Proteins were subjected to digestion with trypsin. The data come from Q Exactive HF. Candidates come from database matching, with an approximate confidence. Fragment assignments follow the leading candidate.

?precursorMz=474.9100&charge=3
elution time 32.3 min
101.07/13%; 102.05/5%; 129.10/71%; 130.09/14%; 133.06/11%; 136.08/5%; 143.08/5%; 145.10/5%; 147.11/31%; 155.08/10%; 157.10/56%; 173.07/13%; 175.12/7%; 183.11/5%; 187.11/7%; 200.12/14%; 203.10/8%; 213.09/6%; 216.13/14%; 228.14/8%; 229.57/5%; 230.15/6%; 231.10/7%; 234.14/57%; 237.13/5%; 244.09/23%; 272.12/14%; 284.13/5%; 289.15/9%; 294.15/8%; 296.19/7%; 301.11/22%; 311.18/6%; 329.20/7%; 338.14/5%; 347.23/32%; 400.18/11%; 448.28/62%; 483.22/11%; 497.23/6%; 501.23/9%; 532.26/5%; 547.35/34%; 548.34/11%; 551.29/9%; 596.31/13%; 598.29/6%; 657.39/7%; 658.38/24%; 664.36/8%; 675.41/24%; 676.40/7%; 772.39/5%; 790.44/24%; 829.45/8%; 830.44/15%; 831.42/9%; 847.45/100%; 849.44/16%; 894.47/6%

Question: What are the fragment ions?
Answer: 147.11 y(1) +K; 294.15 y(2) +M[Oxidation]; 551.29 y(4) +KE; 664.36 y(5) +L; 894.47 y(7) +TE; 598.29 y(10) 2+ +ATE; 157.10 b(2) +VG; 228.14 b(3) +A; 130.09 y(1)-NH3; 230.15 y(2)-CH4SO; 102.05 Imm-E

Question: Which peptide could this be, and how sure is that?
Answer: VGAATETELKEM[Oxidation]K
Confidence in the match: 99%
Runners-up: none found
Likely co-fragmented peptide: VGDQVTLSK, 2+, precursor 473.76. Ions: 234.14 y(2); 272.12 b(3); 347.23 y(3); 448.28 y(4); 547.35 y(5); 675.41 y(6); 847.45 y(8)